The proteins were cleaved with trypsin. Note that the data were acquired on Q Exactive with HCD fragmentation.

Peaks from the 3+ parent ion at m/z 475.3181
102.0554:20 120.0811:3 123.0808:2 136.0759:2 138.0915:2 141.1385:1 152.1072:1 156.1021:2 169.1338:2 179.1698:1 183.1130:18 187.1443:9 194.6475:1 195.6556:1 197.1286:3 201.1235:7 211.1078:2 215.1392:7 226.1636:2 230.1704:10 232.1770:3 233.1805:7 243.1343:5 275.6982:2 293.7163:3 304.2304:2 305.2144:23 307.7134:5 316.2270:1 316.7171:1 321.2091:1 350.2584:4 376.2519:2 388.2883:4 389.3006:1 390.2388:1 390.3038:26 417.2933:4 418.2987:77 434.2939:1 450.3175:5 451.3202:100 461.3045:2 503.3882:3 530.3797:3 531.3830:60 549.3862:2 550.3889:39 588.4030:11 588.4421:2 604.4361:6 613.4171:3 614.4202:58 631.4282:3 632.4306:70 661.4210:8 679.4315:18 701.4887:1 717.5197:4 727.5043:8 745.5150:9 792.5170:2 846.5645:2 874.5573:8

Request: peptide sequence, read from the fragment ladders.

Precursor: m/z 475.3181; charge: 3+; neutral mass: 1422.932 Da.

y ions read from the C-terminal end; the starting point is water plus a proton (19.018):
y1 451.3202: +432.3024 = K(+304.21)
y2 550.3889: +99.0687 = V
y3 679.4315: +129.0426 = E
y4 792.5170: +113.0855 = L/I
Subtract the last y ion from the whole peptide (MH+): 631.42 = a gap that this step does not resolve

b ladder from the N-terminus, baseline proton = 1.007:
b1 418.2987: +417.2914 = L/I with the terminal +304.21
b2 531.3830: +113.0843 = L/I
b3 632.4306: +101.0476 = T
b4 745.5150: +113.0844 = L/I
b5 874.5573: +129.0423 = E
Whole peptide (MH+, less water) minus the last b ion: 531.37 = a mass that would fit K(+304.21) + V

Match = (tmtpro)-ILTIEVK(tmtpro), mass (calc.) = 1422.931 Da. The masses do not tell L from I, so that choice is not read from the ladders.

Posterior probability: 99%
Matched peaks: 102.06: E immonium, 187.14: internal-LT-CO, 197.13: internal-LT-H2O, 215.14: internal-LT, 226.16: y1 2+, 243.13: internal-IE, 275.70: y2 2+, 305.21: cleaved tag, 390.30: a1, 418.30: b1, 434.29: y1-NH3, 451.32: y1, 503.39: a2, 531.38: b2, 550.39: y2, 604.44: a3, 614.42: b3-H2O, 632.43: b3, 661.42: y3-H2O, 679.43: y3, 717.52: a4, 727.50: b4-H2O, 745.52: b4, 792.52: y4, 846.56: a5, 874.56: b5